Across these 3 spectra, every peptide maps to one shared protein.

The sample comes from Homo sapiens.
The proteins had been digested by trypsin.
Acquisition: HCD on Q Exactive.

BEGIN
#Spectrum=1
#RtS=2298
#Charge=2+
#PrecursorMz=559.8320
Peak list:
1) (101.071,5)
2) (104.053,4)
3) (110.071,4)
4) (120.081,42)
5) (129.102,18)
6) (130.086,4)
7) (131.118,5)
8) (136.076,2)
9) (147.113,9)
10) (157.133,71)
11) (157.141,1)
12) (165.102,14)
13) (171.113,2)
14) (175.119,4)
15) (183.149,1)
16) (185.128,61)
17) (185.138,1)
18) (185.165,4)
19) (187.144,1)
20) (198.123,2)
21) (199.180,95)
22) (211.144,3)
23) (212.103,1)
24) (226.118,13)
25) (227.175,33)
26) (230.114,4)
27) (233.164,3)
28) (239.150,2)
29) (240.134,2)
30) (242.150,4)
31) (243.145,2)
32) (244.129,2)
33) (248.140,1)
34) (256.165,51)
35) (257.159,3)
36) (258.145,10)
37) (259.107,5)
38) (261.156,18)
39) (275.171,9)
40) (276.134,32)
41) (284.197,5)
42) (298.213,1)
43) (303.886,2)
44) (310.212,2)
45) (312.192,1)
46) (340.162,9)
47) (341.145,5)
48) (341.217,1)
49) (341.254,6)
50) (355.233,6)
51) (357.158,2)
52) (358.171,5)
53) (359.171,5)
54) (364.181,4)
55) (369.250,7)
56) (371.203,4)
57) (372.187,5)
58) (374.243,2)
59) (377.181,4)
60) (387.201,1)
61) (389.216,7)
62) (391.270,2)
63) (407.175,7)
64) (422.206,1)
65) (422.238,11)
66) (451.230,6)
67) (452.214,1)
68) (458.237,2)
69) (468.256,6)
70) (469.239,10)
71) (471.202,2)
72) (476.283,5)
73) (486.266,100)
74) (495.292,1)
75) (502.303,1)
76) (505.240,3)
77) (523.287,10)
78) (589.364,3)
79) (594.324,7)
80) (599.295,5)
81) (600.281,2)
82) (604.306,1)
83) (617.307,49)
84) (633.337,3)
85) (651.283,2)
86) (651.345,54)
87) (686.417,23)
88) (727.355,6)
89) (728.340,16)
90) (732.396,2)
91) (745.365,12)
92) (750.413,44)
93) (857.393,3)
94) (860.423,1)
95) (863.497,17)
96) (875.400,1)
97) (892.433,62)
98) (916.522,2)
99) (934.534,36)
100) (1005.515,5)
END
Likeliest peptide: AIALVGATFQK (near certain, 99%)
What each peak is: 157.133 -> a2; 185.128 -> b2; 651.345 -> y6; 256.165 -> b3; 750.413 -> y7; 120.081 -> imm F; 934.534 -> y9; 129.102 -> y1-H2O; 863.497 -> y8; 422.238 -> y3; 523.287 -> y4; 258.145 -> y2-NH3; 275.171 -> y2; 147.113 -> y1; 369.250 -> b4; 594.324 -> y5; 341.254 -> a4; 101.071 -> imm Q; 359.171 -> int(TFQ-H2O); 284.197 -> int(ALV); 130.086 -> y1-NH3; 230.114 -> int(GAT); 377.181 -> int(TFQ); 633.337 -> y6-H2O; 257.159 -> y2-H2O; 732.396 -> y7-H2O; 916.522 -> y9-H2O; 212.103 -> int(GAT-H2O); 298.213 -> int(IAL); 341.217 -> int(ALVG)
Looks chimeric with: LIFQMPQNK/2 at m/z 559.81, with 227.175 -> b2; 261.156 -> y2; 374.243 -> b3; 389.216 -> y3; 486.266 -> y4; 502.303 -> b4; 617.307 -> y5; 745.365 -> y6; 892.433 -> y7; 1005.515 -> y8

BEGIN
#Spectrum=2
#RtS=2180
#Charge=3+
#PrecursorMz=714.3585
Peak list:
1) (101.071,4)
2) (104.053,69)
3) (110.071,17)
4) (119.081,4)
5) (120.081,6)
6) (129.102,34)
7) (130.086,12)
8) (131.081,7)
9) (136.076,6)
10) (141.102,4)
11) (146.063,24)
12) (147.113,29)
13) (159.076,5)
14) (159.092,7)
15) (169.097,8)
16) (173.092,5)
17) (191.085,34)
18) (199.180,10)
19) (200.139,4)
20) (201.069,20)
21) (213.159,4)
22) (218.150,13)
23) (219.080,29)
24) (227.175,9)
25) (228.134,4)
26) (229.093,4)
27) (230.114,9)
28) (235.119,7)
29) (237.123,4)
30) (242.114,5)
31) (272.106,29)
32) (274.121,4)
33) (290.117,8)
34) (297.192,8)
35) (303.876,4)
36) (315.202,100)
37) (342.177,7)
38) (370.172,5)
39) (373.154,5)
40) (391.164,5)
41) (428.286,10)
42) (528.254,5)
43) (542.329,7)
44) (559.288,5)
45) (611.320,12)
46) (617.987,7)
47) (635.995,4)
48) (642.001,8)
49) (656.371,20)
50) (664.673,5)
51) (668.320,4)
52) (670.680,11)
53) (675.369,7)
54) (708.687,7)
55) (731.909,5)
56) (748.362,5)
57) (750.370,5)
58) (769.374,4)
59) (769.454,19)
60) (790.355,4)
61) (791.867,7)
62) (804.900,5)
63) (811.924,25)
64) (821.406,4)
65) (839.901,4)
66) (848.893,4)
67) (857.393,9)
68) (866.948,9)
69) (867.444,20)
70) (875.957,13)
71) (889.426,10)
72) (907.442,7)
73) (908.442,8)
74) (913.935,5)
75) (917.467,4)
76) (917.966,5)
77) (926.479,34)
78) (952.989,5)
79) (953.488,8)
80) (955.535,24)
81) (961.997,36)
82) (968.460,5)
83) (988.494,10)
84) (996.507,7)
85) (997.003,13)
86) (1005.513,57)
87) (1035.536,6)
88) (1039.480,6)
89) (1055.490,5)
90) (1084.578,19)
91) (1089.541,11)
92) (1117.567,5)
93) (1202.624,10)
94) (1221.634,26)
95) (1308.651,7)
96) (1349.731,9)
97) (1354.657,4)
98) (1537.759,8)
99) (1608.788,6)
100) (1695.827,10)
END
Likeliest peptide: MSATQC[+57.0215]LKHEWLNNLPAK (near certain, 99%)
What each peak is: 315.202 -> y3; 104.053 -> imm M; 1005.513 -> y17^2; 961.997 -> y16^2; 926.479 -> y15^2; 191.085 -> a2; 129.102 -> y1-H2O; 147.113 -> y1; 219.080 -> b2; 272.106 -> b3-H2O; 1221.634 -> y10; 811.924 -> y13^2; 955.535 -> y8; 867.444 -> y14-NH3^2; 656.371 -> y6; 201.069 -> b2-H2O; 769.454 -> y7; 1084.578 -> y9; 110.071 -> imm H; 218.150 -> y2; 997.003 -> y17-NH3^2; 875.957 -> y14^2; 611.320 -> y10^2; 130.086 -> y1-NH3; 670.680 -> y17^3; 428.286 -> y4; 866.948 -> y14-H2O^2; 857.393 -> b14^2; 230.114 -> int(TQ); 1349.731 -> y11; 297.192 -> y3-H2O; 953.488 -> y16-NH3^2; 290.117 -> b3; 169.097 -> int(PA); 617.987 -> y15^3; 131.081 -> int(SA-CO); 542.329 -> y5; 996.507 -> y17-H2O^2; 708.687 -> prec-NH3^3; 675.369 -> y11^2; 342.177 -> int(LNN); 159.092 -> imm W; 1039.480 -> b9-H2O; 917.966 -> y15-NH3^2; 528.254 -> int(WLNN); 173.092 -> int(AT); 913.935 -> b15^2; 731.909 -> y12^2; 159.076 -> int(SA); 952.989 -> y16-H2O^2; 391.164 -> b4; 373.154 -> b4-H2O; 200.139 -> y2-H2O; 917.467 -> y15-H2O^2; 274.121 -> int(C[+57.0215]L); 101.071 -> imm Q; 141.102 -> int(PA-CO); 228.134 -> int(LN); 229.093 -> int(NN)

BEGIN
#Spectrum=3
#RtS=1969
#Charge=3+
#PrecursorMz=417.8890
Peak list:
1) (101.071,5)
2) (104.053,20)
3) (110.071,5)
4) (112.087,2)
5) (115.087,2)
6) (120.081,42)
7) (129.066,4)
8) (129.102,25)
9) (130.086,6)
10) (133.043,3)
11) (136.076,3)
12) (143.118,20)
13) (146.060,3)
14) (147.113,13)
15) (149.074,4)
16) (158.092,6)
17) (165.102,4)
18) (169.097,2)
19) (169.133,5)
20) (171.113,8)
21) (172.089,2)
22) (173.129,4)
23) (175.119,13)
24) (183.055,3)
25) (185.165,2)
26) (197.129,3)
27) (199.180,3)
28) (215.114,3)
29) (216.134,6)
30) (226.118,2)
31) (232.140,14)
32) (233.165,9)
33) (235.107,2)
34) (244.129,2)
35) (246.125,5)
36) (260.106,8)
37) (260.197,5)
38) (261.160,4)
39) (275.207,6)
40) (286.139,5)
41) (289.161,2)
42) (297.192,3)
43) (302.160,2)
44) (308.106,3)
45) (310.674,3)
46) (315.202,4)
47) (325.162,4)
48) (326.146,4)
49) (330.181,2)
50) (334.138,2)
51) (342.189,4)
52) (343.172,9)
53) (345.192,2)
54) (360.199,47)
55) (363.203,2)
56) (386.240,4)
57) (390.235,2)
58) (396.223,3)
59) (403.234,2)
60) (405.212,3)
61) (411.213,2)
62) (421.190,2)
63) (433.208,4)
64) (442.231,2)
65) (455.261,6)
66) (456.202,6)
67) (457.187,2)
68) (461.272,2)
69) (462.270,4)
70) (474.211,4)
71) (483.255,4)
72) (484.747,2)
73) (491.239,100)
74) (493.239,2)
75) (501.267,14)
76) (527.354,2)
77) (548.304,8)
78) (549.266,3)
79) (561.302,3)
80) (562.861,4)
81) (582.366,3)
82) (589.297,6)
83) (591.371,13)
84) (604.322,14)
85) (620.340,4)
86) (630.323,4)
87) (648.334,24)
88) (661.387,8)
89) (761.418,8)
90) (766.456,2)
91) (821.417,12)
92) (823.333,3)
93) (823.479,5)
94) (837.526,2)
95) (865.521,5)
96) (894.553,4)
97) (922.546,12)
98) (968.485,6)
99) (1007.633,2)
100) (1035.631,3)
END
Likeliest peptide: SKVADFLMQGR (near certain, 99%)
What each peak is: 491.239 -> y4; 360.199 -> y3; 120.081 -> imm F; 648.334 -> b6; 104.053 -> imm M; 143.118 -> int(VA-CO); 501.267 -> b5; 604.322 -> y5; 232.140 -> y2; 175.119 -> y1; 233.165 -> int(FL-CO); 343.172 -> y3-NH3; 761.418 -> b7; 171.113 -> int(VA); 260.106 -> int(MQ); 158.092 -> y1-NH3; 216.134 -> b2; 101.071 -> imm Q; 246.125 -> y4^2; 286.139 -> int(VAD); 433.208 -> int(VADF); 474.211 -> y4-NH3; 630.323 -> b6-H2O; 342.189 -> y3-H2O; 386.240 -> b4; 261.160 -> int(FL); 315.202 -> b3; 483.255 -> b5-H2O; 620.340 -> a6; 215.114 -> y2-NH3; 297.192 -> b3-H2O; 112.087 -> imm R-NH3; 334.138 -> int(ADF); 172.089 -> y3-NH3^2

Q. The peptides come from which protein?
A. Myosin light chain kinase 3 (MYLK3, Q32MK0).

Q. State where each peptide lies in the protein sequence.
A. AIALVGATFQK (124-134), SKVADFLMQGR (135-145), MSATQCLKHEWLNNLPAK (759-776).

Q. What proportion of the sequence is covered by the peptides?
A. 40/819 residues (5%).